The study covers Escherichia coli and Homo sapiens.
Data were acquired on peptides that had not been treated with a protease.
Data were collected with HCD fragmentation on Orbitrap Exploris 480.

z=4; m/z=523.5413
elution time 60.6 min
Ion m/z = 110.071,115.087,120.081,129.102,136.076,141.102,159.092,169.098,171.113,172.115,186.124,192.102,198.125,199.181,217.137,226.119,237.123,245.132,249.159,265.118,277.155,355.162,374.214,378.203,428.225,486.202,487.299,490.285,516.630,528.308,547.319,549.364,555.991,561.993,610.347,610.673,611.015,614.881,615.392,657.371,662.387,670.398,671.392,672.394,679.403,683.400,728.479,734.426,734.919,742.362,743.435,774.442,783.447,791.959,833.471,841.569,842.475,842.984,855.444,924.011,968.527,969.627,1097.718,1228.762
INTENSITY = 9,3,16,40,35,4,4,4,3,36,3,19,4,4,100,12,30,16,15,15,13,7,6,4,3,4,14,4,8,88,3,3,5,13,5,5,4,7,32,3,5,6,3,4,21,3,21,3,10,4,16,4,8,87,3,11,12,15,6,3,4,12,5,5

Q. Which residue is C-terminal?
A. Glutamine, Q.

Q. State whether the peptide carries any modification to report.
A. No.

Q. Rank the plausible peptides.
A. MLYTPQEMKQIIKIRAQ
Match confidence: secure

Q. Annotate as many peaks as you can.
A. Y immonium = 136.08; int. PQ-CO = 198.13; a2 = 217.14; int. PQ = 226.12; int. YT-CO = 237.12; b2 = 245.13; int. LY-CO = 249.16; int. YT = 265.12; int. LY = 277.16; int. PQE = 355.16; y3 = 374.21; int. LYT = 378.20; int. PQEM = 486.20; y4 = 487.30; y13+++ = 528.31; y9++ = 549.36; y14+++ = 561.99; y10++ = 614.88; y5 = 615.39; y11-H2O++ = 670.40; y11++ = 679.40; y6 = 728.48; y12-H2O++ = 734.43; y12-NH3++ = 734.92; y12++ = 743.44; y13-NH3++ = 783.45; y13++ = 791.96; y14-H2O++ = 833.47; y7 = 841.57; y14++ = 842.48; y14++ iso1 = 842.98; y15++ = 924.01; y8 = 969.63; y9 = 1097.72; y10 = 1228.76

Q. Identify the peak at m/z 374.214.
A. The ion observed at m/z 374.214 is y3. It represents the last 3 residues (RAQ), charge 1+.

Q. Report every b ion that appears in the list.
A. b2.